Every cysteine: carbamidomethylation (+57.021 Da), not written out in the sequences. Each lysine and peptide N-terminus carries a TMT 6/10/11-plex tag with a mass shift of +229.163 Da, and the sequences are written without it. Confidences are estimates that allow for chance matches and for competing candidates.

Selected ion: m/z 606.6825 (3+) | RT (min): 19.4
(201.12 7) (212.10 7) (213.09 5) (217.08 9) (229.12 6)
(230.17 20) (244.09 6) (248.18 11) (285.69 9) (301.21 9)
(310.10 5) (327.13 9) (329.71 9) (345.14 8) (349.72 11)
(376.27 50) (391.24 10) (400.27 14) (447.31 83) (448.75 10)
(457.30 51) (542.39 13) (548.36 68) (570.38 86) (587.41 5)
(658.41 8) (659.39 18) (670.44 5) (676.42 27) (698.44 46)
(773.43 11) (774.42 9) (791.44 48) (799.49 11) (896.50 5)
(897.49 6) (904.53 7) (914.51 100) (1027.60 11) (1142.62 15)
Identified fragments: int DI-CO = 201.12, int TD = 217.08, int DI = 229.12, whole tag = 230.17, int DQ = 244.09, b1 = 301.21, int QTD-H2O = 327.13, y4-H2O^2 = 329.71, int QTD = 345.14, y1 = 376.27, b2 = 400.27, y2 = 447.31, b3 = 457.30, a4 = 542.39, y3 = 548.36, b4 = 570.38, y4-H2O = 658.41, y4-NH3 = 659.39, a5 = 670.44, y4 = 676.42, b5 = 698.44, y5-H2O = 773.43, y5-NH3 = 774.42, y5 = 791.44, b6 = 799.49, b7-H2O = 896.50, b7-NH3 = 897.49, y6 = 904.53, b7 = 914.51, b8 = 1027.60, b9 = 1142.62
Likeliest peptide: AVGIQTDIDQTAK (confidence 99%)
Molecular formula: C73[13C]8H138N18[15N]2O26
Matched intensity: 91%
Cleavages seen: 12 of 12
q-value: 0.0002
Protein's organism: Chaetomium thermophilum
Neutral mass: 1817.026 Da
Order taken from the database: none

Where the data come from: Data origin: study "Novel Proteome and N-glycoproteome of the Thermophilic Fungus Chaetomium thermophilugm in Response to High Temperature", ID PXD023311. The sample was prepared from Thermochaetoides thermophila. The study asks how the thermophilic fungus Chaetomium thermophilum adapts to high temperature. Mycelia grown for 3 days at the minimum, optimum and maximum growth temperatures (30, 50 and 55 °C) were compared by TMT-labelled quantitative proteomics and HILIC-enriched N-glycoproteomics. Recorded for this sample: strain: CGMCC 3.17990; material: mycelium; medium: CCM medium; time: 3 days growth; temperature: 30, 50 and 55 °C mixed in one TMT set; fraction: 14. Digestion was done with trypsin. Spectra from Q Exactive Plus, fragmentation method HCD.